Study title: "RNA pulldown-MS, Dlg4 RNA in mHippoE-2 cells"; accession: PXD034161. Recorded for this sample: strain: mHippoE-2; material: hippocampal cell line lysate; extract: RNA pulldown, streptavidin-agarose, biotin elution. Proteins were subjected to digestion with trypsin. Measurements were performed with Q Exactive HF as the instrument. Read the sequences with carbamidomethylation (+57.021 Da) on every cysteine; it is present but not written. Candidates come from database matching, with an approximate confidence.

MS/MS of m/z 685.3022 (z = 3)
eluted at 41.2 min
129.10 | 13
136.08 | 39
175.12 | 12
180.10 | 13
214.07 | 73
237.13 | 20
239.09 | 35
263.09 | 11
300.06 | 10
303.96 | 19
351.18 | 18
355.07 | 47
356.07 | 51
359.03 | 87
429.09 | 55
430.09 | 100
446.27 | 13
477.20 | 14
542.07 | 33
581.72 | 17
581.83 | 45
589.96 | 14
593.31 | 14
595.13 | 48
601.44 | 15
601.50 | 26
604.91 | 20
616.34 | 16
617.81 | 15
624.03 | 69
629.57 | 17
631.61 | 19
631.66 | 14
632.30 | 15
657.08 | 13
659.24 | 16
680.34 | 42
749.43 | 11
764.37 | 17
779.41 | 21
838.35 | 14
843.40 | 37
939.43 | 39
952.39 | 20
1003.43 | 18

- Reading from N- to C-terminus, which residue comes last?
  Arginine, symbol R.

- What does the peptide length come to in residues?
  Its length is 17 residues.

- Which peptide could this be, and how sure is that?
  VHNPCTENVCYSM[Oxidation]AVTR
Estimated probability: 99%
Next best: -

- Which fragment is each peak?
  {"680.34": "y6+", "136.08": "imm(Y)", "939.43": "y8-CH4SO+", "843.40": "y7+", "779.41": "y7-CH4SO+", "237.13": "b2+", "952.39": "b8+", "1003.43": "y8+", "351.18": "b3+", "616.34": "y6-CH4SO+", "593.31": "y5+", "838.35": "b7+", "446.27": "y4+", "175.12": "y1+"}

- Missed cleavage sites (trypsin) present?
  Missed sites: 0.

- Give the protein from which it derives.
  Signal-induced proliferation-associated 1-like protein 3 (Sipa1l3, G3X9J0), residues 747 to 763.

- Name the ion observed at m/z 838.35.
  m/z 838.35 is due to b7+, that is, the first 7 residues (VHNPCTE), charge 1+.